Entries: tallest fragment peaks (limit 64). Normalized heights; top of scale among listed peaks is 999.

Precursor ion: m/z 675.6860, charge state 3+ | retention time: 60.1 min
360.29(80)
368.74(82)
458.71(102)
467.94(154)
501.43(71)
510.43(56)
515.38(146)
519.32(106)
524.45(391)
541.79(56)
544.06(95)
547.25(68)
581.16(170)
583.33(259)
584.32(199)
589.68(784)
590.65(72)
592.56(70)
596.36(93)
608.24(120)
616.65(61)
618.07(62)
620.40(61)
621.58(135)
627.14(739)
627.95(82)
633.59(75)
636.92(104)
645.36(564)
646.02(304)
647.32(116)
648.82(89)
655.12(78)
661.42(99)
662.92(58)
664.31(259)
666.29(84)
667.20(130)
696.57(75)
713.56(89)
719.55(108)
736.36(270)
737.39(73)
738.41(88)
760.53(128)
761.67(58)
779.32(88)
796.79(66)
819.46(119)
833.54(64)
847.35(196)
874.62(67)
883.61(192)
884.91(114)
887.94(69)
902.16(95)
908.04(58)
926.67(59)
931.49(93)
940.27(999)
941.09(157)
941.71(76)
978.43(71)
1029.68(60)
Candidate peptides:
#1 GFQHLLHTLNQPNHQLQ: 99%
Modified residues: none; Elemental formula: C90H137N29O25; Theoretical neutral mass: 2024.0340 Da; Precursor error: +1.1 ppm; Matched intensity: 53%; Cleavages seen: 9 of 16; Source protein: Alpha-1-antiproteinase (SERPINA1, P34955); Position in protein: 117-133; Measured neutral mass: 2024.036 Da; Order not fixed by the main ion series: G1-L5, N10-Q11, P12-H14
Identified fragments: 736.36 is y6, 368.74 is y6^2, 978.43 is y8, 583.33 is b5, 696.57 is b6, 833.54 is b7, 467.94 is b8^2, 524.45 is b9^2, 645.36 is b11^2, 819.46 is b14^2, 883.61 is b15^2, 589.68 is b15^3, 940.27 is b16^2, 627.14 is b16^3, 515.38 is b9-18^2, 847.35 is y14^2 or y7-17, 737.39 is y6+i

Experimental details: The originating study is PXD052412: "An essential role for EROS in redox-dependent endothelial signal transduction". The specimen is from Homo sapiens. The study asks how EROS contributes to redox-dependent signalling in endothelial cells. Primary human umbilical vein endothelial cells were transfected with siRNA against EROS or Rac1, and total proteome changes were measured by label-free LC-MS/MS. Sample conditions: strain: HUVEC; material: cells. The peptides result from digestion with trypsin. The measurements used LTQ Orbitrap Elite as the mass spectrometer and CID for fragmentation. Low-resolution MS/MS; allow 0.5 m/z on fragment masses.